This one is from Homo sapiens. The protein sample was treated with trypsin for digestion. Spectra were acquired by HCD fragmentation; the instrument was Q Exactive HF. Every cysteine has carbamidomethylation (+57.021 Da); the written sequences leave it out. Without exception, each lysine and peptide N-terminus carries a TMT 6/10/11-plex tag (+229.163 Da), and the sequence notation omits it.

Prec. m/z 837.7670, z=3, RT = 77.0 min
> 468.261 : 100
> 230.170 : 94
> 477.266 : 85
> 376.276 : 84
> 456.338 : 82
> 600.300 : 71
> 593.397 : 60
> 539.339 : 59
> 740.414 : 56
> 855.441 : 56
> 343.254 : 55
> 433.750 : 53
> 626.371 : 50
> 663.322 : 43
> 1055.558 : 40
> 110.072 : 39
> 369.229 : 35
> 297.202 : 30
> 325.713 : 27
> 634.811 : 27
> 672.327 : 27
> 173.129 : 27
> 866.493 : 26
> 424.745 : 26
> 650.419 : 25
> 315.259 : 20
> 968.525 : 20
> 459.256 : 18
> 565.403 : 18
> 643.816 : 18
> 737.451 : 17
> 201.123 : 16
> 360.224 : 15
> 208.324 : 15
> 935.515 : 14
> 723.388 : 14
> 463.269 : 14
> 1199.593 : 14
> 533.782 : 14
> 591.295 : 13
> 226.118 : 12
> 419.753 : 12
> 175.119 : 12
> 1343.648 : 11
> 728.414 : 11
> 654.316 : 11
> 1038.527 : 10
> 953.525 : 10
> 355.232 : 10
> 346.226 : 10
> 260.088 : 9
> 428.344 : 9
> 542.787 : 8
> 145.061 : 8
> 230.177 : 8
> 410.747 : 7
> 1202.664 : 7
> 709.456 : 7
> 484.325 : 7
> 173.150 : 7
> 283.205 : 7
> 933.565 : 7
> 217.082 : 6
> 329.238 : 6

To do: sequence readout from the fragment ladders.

For precursor m/z 837.7670 and charge 3+: neutral mass 2510.279 Da.

The y ions, taken from the C-terminus, build up from water plus a proton (19.018):
y1 376.276: +357.258 = K(+229.16)
y2 539.339: +163.063 = Y
y3 626.371: +87.032 = S
y4 740.414: +114.043 = N
y5 855.441: +115.027 = D
y6 968.525: +113.084 = L/I
y7 1055.558: +87.033 = S
From the last y ion to the intact peptide (MH+): 1455.73 = a gap of unknown composition

Starting from a proton (1.007), the b series reads from the N-terminus:
b1 343.254: +342.247 = L/I with the terminal +229.16
b2 456.338: +113.084 = L/I
b3 593.397: +137.059 = H
b4 650.419: +57.022 = G
b5 737.451: +87.032 = S
b6 866.493: +129.042 = E
b7 953.525: +87.032 = S
b9 1199.593: +246.068 = a mass that would fit D + M
b11 1343.648: +144.055 = a mass that would fit G + S

Given the precursor mass, the b ion at 1343.648 and the y ion at 1055.558 break bonds that are 113.09 apart: L/I

Sequence with mass gaps: LLHGSES{246.068}{144.055}LSLDNSYK. Leu and Ile weigh the same, so both are written L.

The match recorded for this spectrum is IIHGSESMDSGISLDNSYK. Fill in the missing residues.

- MD: calculated 246.067, observed 246.068
- SG: calculated 144.053, observed 144.055
The peptide's calculated mass is 2510.273 Da.

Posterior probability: 99%
Marked peaks: 110.072 imm(H); 145.061 int. GS; 173.129 int. IS-CO; 201.123 int. IS; 217.082 int. SE; 230.170 cleaved tag; 260.088 int. DSG; 297.202 b3^2+; 315.259 a1; 325.713 b4^2+; 343.254 b1; 360.224 b5-H2O^2+; 369.229 b5^2+; 376.276 y1; 424.745 b6-H2O^2+; 428.344 a2; 433.750 b6^2+; 456.338 b2; 468.261 b7-H2O^2+; 477.266 b7^2+; 533.782 b8-H2O^2+; 539.339 y2; 542.787 b8^2+; 565.403 a3; 591.295 b9-H2O^2+; 593.397 b3; 600.300 b9^2+; 626.371 y3; 634.811 b10-H2O^2+; 643.816 b10^2+; 650.419 b4; 663.322 b11-H2O^2+; 672.327 b11^2+; 709.456 a5; 723.388 y4-NH3; 737.451 b5; 740.414 y4; 855.441 y5; 866.493 b6; 935.515 b7-H2O; 953.525 b7; 968.525 y6; 1038.527 y7-NH3; 1055.558 y7; 1199.593 b9; 1343.648 b11